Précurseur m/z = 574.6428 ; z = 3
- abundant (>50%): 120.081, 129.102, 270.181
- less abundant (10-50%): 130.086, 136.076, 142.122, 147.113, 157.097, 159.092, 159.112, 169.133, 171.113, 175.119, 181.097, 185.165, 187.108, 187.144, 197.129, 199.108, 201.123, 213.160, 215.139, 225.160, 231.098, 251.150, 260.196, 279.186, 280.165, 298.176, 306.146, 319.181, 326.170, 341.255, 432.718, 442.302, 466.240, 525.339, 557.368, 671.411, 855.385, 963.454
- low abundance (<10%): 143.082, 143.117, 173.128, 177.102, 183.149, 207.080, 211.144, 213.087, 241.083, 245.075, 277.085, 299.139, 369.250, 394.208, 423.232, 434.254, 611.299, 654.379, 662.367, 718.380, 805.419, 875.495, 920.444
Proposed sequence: KVTLM[Oxidation]EEGFNPTVIK
Probability: 0.99
Lower-ranked matches: n/a
Mods: oxidation on M5; Theoretical neutral mass: 1720.9070 Da; Matched intensity: 44%; Bond coverage: 7 of 14; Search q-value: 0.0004; Protein: Long-chain fatty acid transport protein 2 (Slc27a2, O35488); Residues: 575-589; Measured neutral mass: 1720.907 Da; Order not shown by the fragments: K1-L4, M5-E6, G8-F9, P11-V13
Peak labels:
120.081 → Imm-F
129.102 → y(1)-H2O
130.086 → y(1)-NH3
147.113 → y(1)
211.144 → b(2)-NH3
260.196 → y(2)
270.181 → y(5)-H2O(2+)
279.186 → y(5)(2+)
280.165 → PTV-H2O internal
298.176 → PTV internal
341.255 → y(3)-H2O
442.302 → b(4)
525.339 → b(5)-CH4SO
557.368 → y(5)
654.379 → y(6)-NH3
671.411 → y(6)
718.380 → b(6)
875.495 → y(8)

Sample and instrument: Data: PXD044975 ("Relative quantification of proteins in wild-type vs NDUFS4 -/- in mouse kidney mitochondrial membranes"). Origin (species): Mus musculus. Recorded for this sample: material: kidney mitochondrial membranes; genotype: wild type; health: healthy; time: age 4-5 weeks. Digestion of the proteins employed trypsin. Fragmentation by HCD; spectra measured on Q Exactive HF.